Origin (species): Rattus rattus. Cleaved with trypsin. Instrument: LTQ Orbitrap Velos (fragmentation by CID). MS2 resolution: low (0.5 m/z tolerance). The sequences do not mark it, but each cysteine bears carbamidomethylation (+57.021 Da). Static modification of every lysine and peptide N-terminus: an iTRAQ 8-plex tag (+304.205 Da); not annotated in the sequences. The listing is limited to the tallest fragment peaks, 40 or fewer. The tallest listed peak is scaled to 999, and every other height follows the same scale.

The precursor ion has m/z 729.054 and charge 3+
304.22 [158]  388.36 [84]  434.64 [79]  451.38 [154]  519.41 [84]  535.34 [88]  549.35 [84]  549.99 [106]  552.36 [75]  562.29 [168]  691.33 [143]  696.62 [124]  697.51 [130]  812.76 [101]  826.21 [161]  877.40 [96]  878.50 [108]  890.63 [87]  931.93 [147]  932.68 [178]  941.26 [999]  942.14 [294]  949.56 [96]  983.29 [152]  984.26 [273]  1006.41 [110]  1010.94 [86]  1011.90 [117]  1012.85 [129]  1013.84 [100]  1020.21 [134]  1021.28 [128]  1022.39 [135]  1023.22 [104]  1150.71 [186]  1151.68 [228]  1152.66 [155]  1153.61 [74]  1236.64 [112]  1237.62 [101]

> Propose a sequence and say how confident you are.
TETQNALKEEEER
Confidence: almost certain, 99%

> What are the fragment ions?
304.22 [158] [y2]  388.36 [84] [unknown]  434.64 [79] [unknown]  451.38 [154] [unknown]  519.41 [84] [unknown]  535.34 [88] [b2]  549.35 [84] [unknown]  549.99 [106] [unknown]  552.36 [75] [unknown]  562.29 [168] [y4]  691.33 [143] [y5]  696.62 [124] [unknown]  697.51 [130] [unknown]  812.76 [101] [b9++]  826.21 [161] [y11++]  877.40 [96] [b10++]  878.50 [108] [b5]  890.63 [87] [y12++]  931.93 [147] [unknown]  932.68 [178] [b11-H2O++]  941.26 [999] [b11++]  942.14 [294] [unknown]  949.56 [96] [b6]  983.29 [152] [unknown]  984.26 [273] [unknown]  1006.41 [110] [b12++]  1010.94 [86] [unknown]  1011.90 [117] [unknown]  1012.85 [129] [unknown]  1013.84 [100] [unknown]  1020.21 [134] [unknown]  1021.28 [128] [unknown]  1022.39 [135] [unknown]  1023.22 [104] [unknown]  1150.71 [186] [unknown]  1151.68 [228] [unknown]  1152.66 [155] [unknown]  1153.61 [74] [unknown]  1236.64 [112] [y7]  1237.62 [101] [y7 isotope]

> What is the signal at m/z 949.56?
The annotation at m/z 949.56 is b6, which stands for the first 6 residues (TETQNA), charge 1+.

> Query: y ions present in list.
y2, y4, y5, y7, y11 and y12.

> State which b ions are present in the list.
b2, b5, b6, b9, b10, b11 and b12.

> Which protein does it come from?
Transcriptional regulator ATRX (Atrx, A0A8I6GFB1, Rattus norvegicus), residues 1469 to 1481.